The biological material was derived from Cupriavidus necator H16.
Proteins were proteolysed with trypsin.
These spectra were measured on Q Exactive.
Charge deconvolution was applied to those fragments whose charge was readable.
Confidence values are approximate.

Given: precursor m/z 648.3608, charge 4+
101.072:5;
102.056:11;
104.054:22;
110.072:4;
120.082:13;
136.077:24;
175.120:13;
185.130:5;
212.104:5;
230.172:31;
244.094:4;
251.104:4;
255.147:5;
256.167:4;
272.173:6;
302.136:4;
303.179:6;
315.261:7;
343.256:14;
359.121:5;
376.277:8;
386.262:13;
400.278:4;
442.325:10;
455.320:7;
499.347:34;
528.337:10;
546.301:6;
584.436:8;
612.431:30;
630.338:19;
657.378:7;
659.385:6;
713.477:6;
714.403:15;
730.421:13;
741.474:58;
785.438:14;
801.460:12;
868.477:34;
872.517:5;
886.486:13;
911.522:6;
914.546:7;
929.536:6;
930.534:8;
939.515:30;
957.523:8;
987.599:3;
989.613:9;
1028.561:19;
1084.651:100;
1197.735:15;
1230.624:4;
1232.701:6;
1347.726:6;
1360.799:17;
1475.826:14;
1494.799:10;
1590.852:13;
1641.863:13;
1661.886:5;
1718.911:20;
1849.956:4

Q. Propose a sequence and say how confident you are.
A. [TMT6plex]-IVGLEMGADDYLPK[TMT6plex]PFNPR
Confidence in the match: 0.99

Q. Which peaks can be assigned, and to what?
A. imm(E) 102.056, imm(M) 104.054, imm(F) 120.082, imm(Y) 136.077, y1 175.120, int. NP 212.104, intact tag 230.172, int. GAD 244.094, y2-NH3 255.147, y2 272.173, a1 315.261, b1 343.256, int. GADD 359.121, b2 442.325, int. PK[TMT6plex] 455.320, b3 499.347, a4 584.436, b4 612.431, y5 630.338, a5 713.477, b5 741.474, b6 872.517, b7-H2O 911.522, b7 929.536, y6 987.599, y7 1084.651, y8 1197.735, b10 1230.624, y9 1360.799, y10 1475.826, y11 1590.852, y12 1661.886, y13 1718.911, y14 1849.956